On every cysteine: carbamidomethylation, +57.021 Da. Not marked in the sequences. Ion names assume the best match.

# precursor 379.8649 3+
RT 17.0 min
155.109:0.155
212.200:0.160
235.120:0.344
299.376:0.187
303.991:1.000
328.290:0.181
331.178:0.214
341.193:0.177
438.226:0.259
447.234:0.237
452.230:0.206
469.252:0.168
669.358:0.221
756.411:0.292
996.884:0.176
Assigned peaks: 341.193 (y3+ +GHK), 469.252 (y4+ +Q), 447.234 (y8++), 452.230 (y4-NH3+), 438.226 (y8-H2O++)
Best candidate: FPHSTVQGHK - 0.99
Calculated monoisotopic mass: 1136.5727 Da | Error: +0.2 ppm | Matched intensity: 26% | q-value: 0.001 | Source protein: Purine nucleoside phosphorylase (pnp6, Q1LWJ1) | Protein positions: 60-69 | Protein's organism: Danio rerio | Order not shown by the fragments: F1-P2, H3-V6, G8-K10

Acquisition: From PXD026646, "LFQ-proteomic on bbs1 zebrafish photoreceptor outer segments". Sample organism: Danio rerio. Sample details: material: photoreceptor outer segments (retina); genotype: bbs1 knockout; time: adult, 5 months; extract: sucrose gradient enriched outer segments. Proteolytic enzyme: trypsin. Fragment spectra were generated by HCD and measured on Q Exactive HF.